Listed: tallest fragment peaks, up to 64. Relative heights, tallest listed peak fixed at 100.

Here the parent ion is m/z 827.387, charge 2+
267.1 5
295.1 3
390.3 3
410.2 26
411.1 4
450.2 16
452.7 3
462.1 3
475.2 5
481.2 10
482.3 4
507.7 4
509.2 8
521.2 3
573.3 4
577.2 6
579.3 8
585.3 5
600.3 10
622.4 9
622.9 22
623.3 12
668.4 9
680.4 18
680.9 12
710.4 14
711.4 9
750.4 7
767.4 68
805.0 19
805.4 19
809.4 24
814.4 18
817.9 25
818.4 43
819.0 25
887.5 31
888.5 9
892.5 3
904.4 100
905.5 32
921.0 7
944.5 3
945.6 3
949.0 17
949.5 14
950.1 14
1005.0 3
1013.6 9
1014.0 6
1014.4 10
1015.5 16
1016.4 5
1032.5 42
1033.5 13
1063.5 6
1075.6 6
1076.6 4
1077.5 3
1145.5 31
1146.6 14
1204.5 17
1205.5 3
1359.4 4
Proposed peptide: FFDVLQHGMESTSR - high
Modifications: none; Formula: C72H108N20O23S; Explained intensity: 67%; Species: Acidithiobacillus caldus; Observed mass: 1652.759 Da
Peak labels:
a2 267.1
b2 295.1
b3 410.2
b3 13C 411.1
y4 450.2
y8^2 452.7
a4 481.2
y9-H2O^2 507.7
b4 509.2
y10^2 573.3
y5 579.3
b5 622.4
y11^2 622.9
y12^2 680.4
y6 710.4
b6 750.4
y7 767.4
parent-H2O^2 818.4
b7 887.5
b7 13C 888.5
y8 904.4
y8 13C 905.5
b8 944.5
y9-H2O 1014.4
y9-NH3 1015.5
y9-NH3 13C 1016.4
y9 1032.5
y9 13C 1033.5
b9 1075.6
b9 13C 1076.6
y10 1145.5
y10 13C 1146.6
b10 1204.5
b10 13C 1205.5

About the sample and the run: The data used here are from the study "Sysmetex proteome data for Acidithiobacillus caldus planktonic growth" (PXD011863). Sample from Acidithiobacillus caldus. Experimental condition: material: planktonic cells. Protein digestion was performed with trypsin. Instrument = LTQ Orbitrap Elite. Fragment m/z values are accurate only to about 0.5.